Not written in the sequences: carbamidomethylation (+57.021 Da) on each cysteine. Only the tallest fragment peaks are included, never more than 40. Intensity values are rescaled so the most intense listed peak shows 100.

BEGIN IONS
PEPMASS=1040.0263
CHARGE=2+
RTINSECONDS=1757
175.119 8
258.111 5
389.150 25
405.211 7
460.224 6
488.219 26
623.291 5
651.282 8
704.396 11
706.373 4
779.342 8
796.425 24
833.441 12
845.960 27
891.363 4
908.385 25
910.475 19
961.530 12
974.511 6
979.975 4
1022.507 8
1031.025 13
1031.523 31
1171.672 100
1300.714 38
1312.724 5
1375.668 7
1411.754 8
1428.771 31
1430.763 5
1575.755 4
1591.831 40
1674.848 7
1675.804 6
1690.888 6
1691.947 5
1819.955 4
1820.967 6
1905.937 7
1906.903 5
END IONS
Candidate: MQEVYQEPIKESLVTER (confidence 0.99)
Modifications: none | Formula: C90H147N23O31S | Calculated mass: 2078.0354 Da | Explained intensity: 92% | Backbone bonds with an ion: 13 of 16 | Source protein: Putative oxidoreductase (FEAC_05060, A0A0D8FWX2) | Location: 107-123
Fragment ions: 1171.672 (y10); 1591.831 (y13); 1300.714 (y11); 1031.523 (precursor-17^2); 1428.771 (y12); 845.960 (y14^2); 488.219 (b4); 389.150 (b3); 908.385 (b7); 796.425 (y13^2); 910.475 (y15^2); 1031.025 (precursor-18^2); 961.530 (y8); 833.441 (y7); 704.396 (y6); 175.119 (y1); 779.342 (b6); 651.282 (b5); 1411.754 (y12-17); 1674.848 (b14); 1375.668 (b11); 405.211 (y3); 460.224 (a4); 974.511 (y16^2); 1690.888 (y14); 1820.967 (y15 iso1); 623.291 (a5); 258.111 (int. QE); 706.373 (y12-17^2); 1819.955 (y15); 1575.755 (b13); 891.363 (b7-17)

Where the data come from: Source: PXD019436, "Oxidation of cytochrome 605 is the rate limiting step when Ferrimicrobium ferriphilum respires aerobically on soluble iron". The biological material was derived from Ferrimicrobium acidiphilum DSM 19497. Sample conditions: strain: DSM 19497; material: cells. Digested with trypsin. Acquired on Orbitrap Fusion with HCD.